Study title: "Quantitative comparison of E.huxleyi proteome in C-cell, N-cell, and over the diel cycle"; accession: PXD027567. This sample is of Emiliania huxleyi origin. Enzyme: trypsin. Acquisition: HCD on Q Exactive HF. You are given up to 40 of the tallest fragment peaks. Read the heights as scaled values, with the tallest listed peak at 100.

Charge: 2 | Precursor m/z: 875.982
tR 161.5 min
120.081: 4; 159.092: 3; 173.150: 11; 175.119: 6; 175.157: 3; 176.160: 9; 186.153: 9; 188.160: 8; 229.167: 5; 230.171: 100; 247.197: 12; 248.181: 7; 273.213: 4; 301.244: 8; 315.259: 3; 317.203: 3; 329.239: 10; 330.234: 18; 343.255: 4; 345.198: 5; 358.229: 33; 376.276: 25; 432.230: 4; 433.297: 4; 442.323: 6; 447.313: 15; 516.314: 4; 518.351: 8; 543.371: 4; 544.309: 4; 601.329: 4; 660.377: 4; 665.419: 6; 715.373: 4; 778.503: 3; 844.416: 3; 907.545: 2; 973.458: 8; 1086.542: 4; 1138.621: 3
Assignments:
m/z 376.276: y1 +K(+229.16)
m/z 447.313: y2 +A
m/z 518.351: y3 +A
m/z 665.419: y4 +F
m/z 778.503: y5 +L
m/z 907.545: y6 +E
m/z 358.229: b1 +(+229.16)-Q
m/z 544.309: b2 +W
m/z 601.329: b3 +G
m/z 715.373: b4 +N
m/z 844.416: b5 +E
m/z 973.458: b6 +E
m/z 1086.542: b7 +L
m/z 330.234: a1
m/z 516.314: a2
m/z 120.081: imm F
m/z 159.092: imm W
m/z 230.171: intact tag
Candidate: (+229.16)-QWGNEELFAAK(+229.16)
Certainty: almost certain
Intensity explained: 65%
Cleavages seen: 10 of 10
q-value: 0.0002
Source protein: Uncharacterized protein (EMIHUDRAFT_124902, R1D3E9)
Species: Emiliania huxleyi
Neutral mass: 1749.949 Da